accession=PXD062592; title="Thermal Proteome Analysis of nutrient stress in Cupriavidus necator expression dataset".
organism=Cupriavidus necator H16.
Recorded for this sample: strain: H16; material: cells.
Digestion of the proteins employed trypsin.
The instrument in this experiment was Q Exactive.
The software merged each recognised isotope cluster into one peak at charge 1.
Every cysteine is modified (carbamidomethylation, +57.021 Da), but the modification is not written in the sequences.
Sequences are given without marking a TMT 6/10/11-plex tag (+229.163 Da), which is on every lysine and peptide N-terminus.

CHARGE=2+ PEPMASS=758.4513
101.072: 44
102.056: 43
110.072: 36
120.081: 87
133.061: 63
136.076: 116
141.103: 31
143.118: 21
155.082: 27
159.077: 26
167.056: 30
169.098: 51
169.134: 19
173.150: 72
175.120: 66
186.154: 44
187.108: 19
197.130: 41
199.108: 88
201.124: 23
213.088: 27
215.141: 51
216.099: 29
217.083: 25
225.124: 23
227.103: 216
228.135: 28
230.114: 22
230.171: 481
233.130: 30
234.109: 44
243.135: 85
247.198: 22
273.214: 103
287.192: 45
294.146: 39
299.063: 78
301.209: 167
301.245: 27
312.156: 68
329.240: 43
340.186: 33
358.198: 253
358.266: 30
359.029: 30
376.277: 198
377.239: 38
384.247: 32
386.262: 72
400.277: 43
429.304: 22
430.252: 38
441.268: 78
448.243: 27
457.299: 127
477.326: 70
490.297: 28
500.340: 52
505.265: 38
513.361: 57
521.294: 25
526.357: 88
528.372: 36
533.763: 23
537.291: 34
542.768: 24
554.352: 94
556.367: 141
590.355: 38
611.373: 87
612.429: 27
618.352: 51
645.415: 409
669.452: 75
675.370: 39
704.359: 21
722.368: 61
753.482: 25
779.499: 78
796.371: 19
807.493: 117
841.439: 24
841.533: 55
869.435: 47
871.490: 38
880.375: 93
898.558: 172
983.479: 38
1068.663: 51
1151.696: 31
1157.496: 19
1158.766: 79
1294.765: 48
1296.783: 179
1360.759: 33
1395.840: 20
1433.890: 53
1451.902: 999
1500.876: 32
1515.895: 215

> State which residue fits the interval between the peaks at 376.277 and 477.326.
The match is threonine (T): gap 101.049, residue mass 101.048.

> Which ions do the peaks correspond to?
376.277 → y1 +K
477.326 → y2 +T
645.415 → y4 +PA
841.533 → y6 +PV
898.558 → y7 +G
1068.663 → y9 +GI
301.209 → b1 +A
448.243 → b2 +M(ox)
505.265 → b3 +G
618.352 → b4 +I
675.370 → b5 +G
871.490 → b7 +PV
358.266 → y1-H2O
441.268 → y7-NH3^2
1151.696 → y10-CH4SO
384.247 → b2-CH4SO
554.352 → b4-CH4SO
611.373 → b5-CH4SO
807.493 → b7-CH4SO
273.214 → a1
590.355 → a4
1515.895 → p
230.171 → tag ion

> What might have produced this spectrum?
1. AM(ox)GIGPVPATK (confidence 0.99)

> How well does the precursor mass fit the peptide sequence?
Since the calculated m/z is 758.4521, the error works out to -1.0 ppm.

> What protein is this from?
Beta-ketothiolase BktB (bktB, Q0KBP1), residues 289 to 299.